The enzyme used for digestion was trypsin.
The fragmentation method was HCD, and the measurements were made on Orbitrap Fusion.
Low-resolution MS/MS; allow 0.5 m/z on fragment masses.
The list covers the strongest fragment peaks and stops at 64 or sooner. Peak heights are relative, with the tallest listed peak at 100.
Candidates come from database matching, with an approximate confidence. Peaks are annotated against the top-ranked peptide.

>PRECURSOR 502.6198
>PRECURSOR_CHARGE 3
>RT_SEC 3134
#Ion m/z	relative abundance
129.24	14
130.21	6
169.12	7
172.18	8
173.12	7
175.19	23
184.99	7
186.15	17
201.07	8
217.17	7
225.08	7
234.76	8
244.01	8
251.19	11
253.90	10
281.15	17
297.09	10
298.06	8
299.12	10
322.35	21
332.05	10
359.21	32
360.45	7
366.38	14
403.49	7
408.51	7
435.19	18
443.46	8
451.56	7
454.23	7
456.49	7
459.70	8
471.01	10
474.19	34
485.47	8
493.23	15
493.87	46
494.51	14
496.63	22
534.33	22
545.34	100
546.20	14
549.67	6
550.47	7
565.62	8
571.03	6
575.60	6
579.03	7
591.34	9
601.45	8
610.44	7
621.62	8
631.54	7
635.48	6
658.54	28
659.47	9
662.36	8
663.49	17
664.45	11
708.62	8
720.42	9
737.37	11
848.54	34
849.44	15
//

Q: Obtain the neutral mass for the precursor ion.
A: 1504.838 Da [(m/z − 1.00728) × 3].

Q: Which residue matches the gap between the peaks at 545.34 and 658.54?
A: The distance between the peaks is 113.20, which fits the residue mass of leucine or isoleucine (L/I), 113.08.

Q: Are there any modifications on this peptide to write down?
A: No modifications to list.

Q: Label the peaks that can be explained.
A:
mz,ion
175.19,y1 +R
359.21,y3 +IA
474.19,y4 +D
545.34,y5 +A
658.54,y6 +I
251.19,b2 +LH
322.35,b3 +A
435.19,b4 +I
534.33,b5 +V
663.49,b6 +E
720.42,b7 +G
848.54,b8 +Q
546.20,y5+i
659.47,y6+i
849.44,b8+i

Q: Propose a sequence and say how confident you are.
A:
1) LHAIVEGQIADIAR (prob. 0.99)

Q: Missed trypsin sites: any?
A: Zero missed sites.